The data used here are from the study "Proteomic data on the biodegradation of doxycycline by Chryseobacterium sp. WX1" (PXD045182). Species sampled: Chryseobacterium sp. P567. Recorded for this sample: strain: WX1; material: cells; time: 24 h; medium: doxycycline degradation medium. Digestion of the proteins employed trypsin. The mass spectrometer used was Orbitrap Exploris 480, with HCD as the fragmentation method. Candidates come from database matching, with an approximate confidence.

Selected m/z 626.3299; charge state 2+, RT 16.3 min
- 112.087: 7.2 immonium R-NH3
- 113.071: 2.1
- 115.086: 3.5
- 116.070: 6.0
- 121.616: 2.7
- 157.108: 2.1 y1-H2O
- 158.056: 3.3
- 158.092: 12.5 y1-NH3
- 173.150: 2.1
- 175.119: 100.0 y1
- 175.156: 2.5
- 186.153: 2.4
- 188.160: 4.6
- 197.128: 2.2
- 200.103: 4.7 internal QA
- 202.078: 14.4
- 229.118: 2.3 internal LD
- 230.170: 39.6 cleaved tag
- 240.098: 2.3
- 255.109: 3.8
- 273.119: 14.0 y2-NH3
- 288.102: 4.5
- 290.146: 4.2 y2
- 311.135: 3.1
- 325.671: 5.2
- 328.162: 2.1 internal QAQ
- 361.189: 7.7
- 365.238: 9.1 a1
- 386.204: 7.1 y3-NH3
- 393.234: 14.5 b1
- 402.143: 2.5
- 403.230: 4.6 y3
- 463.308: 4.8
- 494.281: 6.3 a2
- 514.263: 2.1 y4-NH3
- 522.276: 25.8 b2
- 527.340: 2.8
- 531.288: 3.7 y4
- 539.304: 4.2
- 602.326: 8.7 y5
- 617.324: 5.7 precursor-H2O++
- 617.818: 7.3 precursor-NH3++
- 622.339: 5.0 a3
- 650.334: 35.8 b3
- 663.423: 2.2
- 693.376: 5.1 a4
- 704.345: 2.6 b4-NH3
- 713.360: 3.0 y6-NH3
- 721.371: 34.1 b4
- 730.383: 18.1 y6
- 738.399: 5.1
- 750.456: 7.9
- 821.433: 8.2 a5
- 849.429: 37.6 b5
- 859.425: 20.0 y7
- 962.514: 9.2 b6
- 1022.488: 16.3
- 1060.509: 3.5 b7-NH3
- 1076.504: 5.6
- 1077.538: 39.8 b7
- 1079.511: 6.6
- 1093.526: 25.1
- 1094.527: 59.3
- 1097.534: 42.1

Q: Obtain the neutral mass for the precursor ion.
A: 1250.645 Da. Working: subtract the proton mass 1.00728 from the m/z, then multiply by 2.

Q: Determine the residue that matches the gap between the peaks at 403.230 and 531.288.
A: It works out to 128.058, which fits glutamine (Q) (residue mass 128.059).

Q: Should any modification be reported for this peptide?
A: Yes, the following: a TMT 6/10/11-plex tag on the N-terminus.

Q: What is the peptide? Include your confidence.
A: {"[TMT6plex]-YEQAQLDR": "99%"}

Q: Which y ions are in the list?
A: y1, y2, y3, y4, y5, y6 and y7.